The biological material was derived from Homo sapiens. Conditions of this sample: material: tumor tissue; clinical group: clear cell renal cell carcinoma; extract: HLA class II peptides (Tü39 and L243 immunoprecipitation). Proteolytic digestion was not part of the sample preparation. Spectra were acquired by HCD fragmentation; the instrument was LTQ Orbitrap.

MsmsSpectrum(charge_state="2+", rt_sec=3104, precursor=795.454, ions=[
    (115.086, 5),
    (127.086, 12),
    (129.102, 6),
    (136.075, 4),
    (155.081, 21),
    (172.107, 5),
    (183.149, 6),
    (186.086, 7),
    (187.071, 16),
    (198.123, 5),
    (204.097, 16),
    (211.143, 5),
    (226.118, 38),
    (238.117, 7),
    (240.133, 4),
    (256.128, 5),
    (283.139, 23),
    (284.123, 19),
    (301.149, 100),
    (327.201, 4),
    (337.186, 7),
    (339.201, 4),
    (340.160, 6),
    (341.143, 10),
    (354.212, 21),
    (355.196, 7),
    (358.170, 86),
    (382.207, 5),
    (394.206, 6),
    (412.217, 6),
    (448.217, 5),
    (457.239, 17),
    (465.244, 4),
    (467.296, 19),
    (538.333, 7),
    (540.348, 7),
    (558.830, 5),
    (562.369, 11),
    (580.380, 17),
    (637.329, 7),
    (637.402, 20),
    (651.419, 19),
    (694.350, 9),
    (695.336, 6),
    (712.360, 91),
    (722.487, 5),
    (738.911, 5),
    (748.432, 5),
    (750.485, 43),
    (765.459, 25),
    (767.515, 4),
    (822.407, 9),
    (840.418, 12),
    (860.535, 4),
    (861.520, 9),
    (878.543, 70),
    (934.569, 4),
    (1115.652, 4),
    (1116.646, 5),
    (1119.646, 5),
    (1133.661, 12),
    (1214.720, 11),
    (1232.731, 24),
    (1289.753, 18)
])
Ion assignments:
- y2, 204.10
- y3, 301.15
- y4, 358.17
- y5, 457.24
- y8, 712.36
- y9, 840.42
- y15^2, 738.91
- b2, 211.14
- b3, 339.20
- b4, 467.30
- b5, 580.38
- b6, 651.42
- b7, 750.49
- b8, 878.54
- b11, 1133.66
- b12, 1232.73
- b13, 1289.75
- y2-18, 186.09
- y2-17, 187.07
- y3-18, 283.14
- y3-17, 284.12
- y4-18, 340.16
- y4-17, 341.14
- y8-18, 694.35
- y8-17, 695.34
- y9-18, 822.41
- b5-18, 562.37
- b8-18, 860.54
- b8-17, 861.52
- b11-18, 1115.65
- b11-17, 1116.65
- b12-18, 1214.72
- a2, 183.15
- a7, 722.49
- internal-PG-28, 127.09
- internal-PG, 155.08
- internal-PQ-28, 198.12
- internal-PQ, 226.12
- internal-PGT-18, 238.12
- internal-PGT, 256.13
- internal-PQK, 354.21
- internal-PGTV, 355.20
- internal-VQPG, 382.21
- internal-PGTVG, 412.22
- internal-PQKIA, 538.33
- internal-PQKIAV, 637.40
First choice: IPQKIAVQPGTVGPQG 0.99
Formula: C71H120N20O21 | Matched intensity: 89% | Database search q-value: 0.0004 | Residues whose order the peaks leave open: P9-T11, Q15-G16